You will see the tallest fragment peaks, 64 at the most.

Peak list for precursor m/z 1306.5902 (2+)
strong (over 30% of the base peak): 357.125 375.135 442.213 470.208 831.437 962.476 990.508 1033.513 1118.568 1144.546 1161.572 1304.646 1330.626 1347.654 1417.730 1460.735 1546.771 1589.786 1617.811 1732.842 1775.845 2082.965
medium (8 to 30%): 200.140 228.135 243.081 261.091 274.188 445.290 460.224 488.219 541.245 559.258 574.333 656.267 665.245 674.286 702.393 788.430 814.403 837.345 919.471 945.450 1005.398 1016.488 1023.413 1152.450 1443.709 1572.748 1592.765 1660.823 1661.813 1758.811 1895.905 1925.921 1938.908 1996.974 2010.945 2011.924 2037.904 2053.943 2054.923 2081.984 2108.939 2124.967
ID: EMNIADYDAELWQAMEQEK[Carbamyl]VR
Confidence: probable
Modified residues: carbamylation on K19 | Elemental formula: C111H170N30O39S2 | Error: -0.9 ppm | Explained intensity: 62% | Cleavages seen: 18 of 20 | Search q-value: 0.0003 | Observed mass: 2611.166 Da | Residues the ladder does not order: E1-M2, V20-R21
Annotation: 1347.654 -> y10; 1161.572 -> y9; 375.135 -> b3; 1033.513 -> y8; 1460.735 -> y11; 357.125 -> b3-H2O; 470.208 -> b4-H2O; 962.476 -> y7; 1330.626 -> y10-NH3; 1775.845 -> y14; 831.437 -> y6; 1144.546 -> y9-NH3; 1589.786 -> y12; 1443.709 -> y11-NH3; 2124.967 -> y17; 702.393 -> y5; 1758.811 -> y14-NH3; 1016.488 -> y8-NH3; 460.224 -> a4; 488.219 -> b4; 1152.450 -> b10; 445.290 -> y3; 1938.908 -> y15; 1661.813 -> y13+i; 574.333 -> y4; 1572.748 -> y12-NH3; 837.345 -> b7; 1660.823 -> y13; 200.140 -> int NI-CO; 674.286 -> b6; 228.135 -> int NI; 274.188 -> y2; 541.245 -> b5-H2O; 243.081 -> b2-H2O; 261.091 -> b2; 1005.398 -> b9-H2O; 945.450 -> y7-NH3; 1023.413 -> b9; 559.258 -> b5; 2053.943 -> y16; 814.403 -> y6-NH3

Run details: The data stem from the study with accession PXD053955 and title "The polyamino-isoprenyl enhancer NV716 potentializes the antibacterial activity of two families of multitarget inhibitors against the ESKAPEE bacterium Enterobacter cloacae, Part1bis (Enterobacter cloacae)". Species: Enterobacter cloacae. Sample details: strain: ATCC 23355; material: cell lysate; extract: streptavidin enrichment of click-labelled proteins. Peptides were generated by digestion with trypsin. Instrument used: Q Exactive Plus. Peaks come from MaxQuant's processed lists, in which most multiply charged fragments are given as 1+.